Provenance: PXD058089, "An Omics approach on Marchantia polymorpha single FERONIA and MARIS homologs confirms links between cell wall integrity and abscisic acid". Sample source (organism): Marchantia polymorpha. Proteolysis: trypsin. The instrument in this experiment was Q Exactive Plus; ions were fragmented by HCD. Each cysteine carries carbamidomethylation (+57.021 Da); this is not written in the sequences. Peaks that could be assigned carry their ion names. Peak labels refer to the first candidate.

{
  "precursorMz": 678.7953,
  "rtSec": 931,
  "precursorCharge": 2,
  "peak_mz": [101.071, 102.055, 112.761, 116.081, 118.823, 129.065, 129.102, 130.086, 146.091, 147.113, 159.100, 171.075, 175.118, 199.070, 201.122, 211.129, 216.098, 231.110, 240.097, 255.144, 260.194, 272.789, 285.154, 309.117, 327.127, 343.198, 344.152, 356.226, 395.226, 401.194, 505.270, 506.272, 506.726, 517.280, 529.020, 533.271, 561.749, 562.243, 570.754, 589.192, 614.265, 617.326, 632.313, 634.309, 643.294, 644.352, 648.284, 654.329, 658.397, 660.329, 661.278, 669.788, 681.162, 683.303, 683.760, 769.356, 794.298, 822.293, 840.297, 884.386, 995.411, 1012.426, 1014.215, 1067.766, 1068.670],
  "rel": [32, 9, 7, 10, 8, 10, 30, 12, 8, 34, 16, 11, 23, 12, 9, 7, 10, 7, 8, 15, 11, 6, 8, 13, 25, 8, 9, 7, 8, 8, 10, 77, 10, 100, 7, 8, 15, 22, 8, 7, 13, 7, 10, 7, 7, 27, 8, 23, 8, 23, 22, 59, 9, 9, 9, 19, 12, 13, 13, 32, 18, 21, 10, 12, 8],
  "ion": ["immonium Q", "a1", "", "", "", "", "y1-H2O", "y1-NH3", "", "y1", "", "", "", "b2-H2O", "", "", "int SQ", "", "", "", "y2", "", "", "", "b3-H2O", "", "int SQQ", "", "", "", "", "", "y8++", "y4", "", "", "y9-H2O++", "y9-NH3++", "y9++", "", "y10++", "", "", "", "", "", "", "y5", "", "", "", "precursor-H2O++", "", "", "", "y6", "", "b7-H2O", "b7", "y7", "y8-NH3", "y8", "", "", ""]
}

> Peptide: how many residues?
11 amino acid residues.

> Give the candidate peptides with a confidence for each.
{"ESQQDDHPCLK": "near certain, 99%"}

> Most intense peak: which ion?
You are looking at y4 at m/z 517.280, which corresponds to the last 4 residues (PCLK), charge 1+.

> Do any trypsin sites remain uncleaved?
No site was missed.

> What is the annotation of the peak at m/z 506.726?
The ion at m/z 506.726 is y8++, corresponding to the last 8 residues (QDDHPCLK), charge 2+.

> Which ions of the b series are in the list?
b7.